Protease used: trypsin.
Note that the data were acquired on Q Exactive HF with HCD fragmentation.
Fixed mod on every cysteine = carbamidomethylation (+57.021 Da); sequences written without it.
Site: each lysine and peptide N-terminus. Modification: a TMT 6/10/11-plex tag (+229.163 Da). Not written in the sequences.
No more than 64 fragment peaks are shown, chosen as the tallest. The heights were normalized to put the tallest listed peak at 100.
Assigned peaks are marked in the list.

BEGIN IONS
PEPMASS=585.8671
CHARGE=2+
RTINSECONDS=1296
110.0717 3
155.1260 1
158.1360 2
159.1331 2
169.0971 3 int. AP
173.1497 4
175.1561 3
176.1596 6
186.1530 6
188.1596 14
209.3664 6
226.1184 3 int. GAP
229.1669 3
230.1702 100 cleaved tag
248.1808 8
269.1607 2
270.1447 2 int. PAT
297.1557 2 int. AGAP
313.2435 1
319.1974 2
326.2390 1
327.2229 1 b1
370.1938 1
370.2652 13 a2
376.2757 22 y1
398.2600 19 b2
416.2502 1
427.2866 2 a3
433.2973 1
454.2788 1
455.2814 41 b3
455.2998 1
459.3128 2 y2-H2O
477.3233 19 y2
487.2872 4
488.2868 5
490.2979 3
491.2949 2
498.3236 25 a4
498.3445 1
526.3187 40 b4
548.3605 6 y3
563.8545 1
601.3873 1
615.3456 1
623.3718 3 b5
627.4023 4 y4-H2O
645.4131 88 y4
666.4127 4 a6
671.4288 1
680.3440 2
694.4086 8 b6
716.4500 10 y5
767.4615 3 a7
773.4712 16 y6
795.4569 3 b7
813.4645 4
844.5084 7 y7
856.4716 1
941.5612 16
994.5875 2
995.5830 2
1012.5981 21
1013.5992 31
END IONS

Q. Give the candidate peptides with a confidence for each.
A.
1. PAGAPATK (prob. 90%)
2. QAPAPTK (prob. 5%)

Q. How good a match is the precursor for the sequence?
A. Error in ppm: +1.9 (calculated m/z 585.8660).

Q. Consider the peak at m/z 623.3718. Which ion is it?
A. What appears at m/z 623.3718 is b5, namely the first 5 residues (PAGAP), charge 1+.